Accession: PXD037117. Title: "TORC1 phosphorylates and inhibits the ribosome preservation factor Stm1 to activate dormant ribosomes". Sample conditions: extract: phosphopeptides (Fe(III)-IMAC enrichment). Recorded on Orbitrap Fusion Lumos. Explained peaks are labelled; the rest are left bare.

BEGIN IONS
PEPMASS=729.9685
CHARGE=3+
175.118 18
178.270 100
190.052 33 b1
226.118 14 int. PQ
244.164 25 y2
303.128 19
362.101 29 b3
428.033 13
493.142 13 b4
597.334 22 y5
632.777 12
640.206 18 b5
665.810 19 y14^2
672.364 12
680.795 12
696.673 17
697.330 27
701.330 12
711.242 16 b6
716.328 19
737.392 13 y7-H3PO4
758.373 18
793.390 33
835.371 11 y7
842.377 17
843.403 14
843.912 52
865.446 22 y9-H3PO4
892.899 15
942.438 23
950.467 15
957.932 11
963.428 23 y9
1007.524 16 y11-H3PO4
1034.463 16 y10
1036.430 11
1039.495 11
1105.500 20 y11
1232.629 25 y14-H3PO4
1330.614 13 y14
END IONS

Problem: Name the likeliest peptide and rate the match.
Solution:
  (+42.01)-M(+15.99)DGMFAM(+15.99)PGAAAGAAS(+79.97)PQQPK (strong)